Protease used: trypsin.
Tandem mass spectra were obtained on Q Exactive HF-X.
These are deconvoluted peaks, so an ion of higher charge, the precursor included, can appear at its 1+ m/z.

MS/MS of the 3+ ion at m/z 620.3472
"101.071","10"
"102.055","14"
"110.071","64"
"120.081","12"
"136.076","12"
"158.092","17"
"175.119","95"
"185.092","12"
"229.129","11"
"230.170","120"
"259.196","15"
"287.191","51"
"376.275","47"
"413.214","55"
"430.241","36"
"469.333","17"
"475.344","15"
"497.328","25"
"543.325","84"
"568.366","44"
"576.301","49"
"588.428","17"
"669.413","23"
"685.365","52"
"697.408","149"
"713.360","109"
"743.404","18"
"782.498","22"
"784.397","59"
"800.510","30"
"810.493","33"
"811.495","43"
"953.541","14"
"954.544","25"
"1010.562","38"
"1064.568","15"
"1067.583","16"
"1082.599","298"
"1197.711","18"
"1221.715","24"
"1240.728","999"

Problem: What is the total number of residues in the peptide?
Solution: 13 amino acid residues.

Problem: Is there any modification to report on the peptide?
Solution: Yes, this peptide has a TMT 6/10/11-plex tag on the N-terminus and a TMT 6/10/11-plex tag on K13.

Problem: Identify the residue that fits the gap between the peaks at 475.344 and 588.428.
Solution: The match is leucine or isoleucine (L/I): gap 113.084, residue mass 113.084.

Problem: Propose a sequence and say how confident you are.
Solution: (+229.16)-MASGHAFQPDLVK(+229.16) - very strong

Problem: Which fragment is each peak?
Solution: 376.275: y1 | 475.344: y2 | 588.428: y3 | 800.510: y5 | 576.301: b4 | 713.360: b5 | 784.397: b6 | 782.498: y5-H2O | 685.365: a5 | 101.071: imm Q | 110.071: imm H | 120.081: imm F | 230.170: cleaved tag

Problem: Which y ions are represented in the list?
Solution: y1, y2, y3 and y5.

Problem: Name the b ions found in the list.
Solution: b4, b5 and b6.